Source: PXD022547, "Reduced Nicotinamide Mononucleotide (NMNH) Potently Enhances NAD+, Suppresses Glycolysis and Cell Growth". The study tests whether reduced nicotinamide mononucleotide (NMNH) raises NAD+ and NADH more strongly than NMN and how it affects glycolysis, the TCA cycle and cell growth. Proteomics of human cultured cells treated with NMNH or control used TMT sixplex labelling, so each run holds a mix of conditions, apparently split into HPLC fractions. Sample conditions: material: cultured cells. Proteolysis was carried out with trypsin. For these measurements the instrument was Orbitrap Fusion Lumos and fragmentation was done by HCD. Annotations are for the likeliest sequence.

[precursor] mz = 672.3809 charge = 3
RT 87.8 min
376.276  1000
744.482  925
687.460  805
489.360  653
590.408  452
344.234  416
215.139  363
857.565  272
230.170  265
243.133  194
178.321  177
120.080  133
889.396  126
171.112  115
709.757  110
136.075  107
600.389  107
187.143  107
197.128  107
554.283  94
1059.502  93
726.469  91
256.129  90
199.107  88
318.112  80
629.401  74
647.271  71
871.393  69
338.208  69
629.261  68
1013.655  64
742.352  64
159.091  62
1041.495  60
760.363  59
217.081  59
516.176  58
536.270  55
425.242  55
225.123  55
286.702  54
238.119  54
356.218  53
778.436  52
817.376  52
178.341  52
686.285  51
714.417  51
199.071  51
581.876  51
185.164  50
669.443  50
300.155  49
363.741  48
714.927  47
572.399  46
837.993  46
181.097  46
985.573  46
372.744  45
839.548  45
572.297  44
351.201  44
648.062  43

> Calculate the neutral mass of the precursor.
First m/z − 1.00728, then × 3: 2014.121 Da.

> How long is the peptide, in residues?
17 residues.

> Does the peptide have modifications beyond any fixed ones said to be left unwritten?
Yes. The peptide carries the following: a TMT 6/10/11-plex tag on K17.

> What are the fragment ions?
ion	m/z
y1	376.276
y2	489.360
y3	590.408
y4	687.460
y4++	344.234
y5	744.482
y5++	372.744
y6	857.565
y8	1013.655
b2	243.133
b3	356.218
b5	572.297
b8	889.396
b10	1059.502
y3-H2O	572.399
y3-H2O++	286.702
y5-H2O	726.469
y5-H2O++	363.741
y6-H2O	839.548
y13-NH3++	778.436
b2-H2O	225.123
b3-H2O	338.208
b4-H2O	425.242
b5-H2O	554.283
b8-H2O	871.393
b10-H2O	1041.495
a2	215.139
int. LG	171.112
int. PT-H2O	181.097
int. SE-H2O	199.071
int. PT	199.107
int. SE	217.081
int. GPT-H2O	238.119
int. GPT	256.129
int. GEL	300.155
int. EMG	318.112
tag ion	230.170

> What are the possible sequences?
#1 EIISEMGELGVLGPTIK[TMT6plex] - 99%

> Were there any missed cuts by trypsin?
It has none.

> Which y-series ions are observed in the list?
y1, y2, y3, y4, y5, y6 and y8.

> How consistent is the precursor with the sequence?
The calculated m/z comes out at 672.3814, for an error of -0.7 ppm.

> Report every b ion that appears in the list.
b2, b3, b5, b8 and b10.